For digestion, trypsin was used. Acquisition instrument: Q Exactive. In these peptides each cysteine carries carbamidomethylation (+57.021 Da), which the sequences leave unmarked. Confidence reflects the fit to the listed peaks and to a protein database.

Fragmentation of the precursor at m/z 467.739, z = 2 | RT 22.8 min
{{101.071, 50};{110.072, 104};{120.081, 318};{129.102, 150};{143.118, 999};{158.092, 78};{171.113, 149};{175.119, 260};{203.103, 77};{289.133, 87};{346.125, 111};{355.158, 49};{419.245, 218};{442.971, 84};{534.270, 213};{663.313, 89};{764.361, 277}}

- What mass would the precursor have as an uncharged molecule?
  933.463 Da [(m/z − 1.00728) × 2].

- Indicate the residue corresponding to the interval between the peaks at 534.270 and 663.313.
  Gap 129.043: glutamate (E), residue mass 129.043.

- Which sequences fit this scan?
  #1 GITEDLMR	0.99

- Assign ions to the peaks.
  143.118: a2
764.361: y6
175.119: y1
419.245: y3
534.270: y4
171.113: b2
346.125: TED internal
663.313: y5
289.133: y2-NH3
158.092: y1-NH3

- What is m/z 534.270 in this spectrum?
  The ion y4 accounts for m/z 534.270: the last 4 residues (DLMR), charge 1+.

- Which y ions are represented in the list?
  y1, y3, y4, y5 and y6.

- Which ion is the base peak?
  Ion a2 is the peak at m/z 143.118: the first 2 residues (GI), charge 1+, minus CO.

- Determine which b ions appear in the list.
  b2.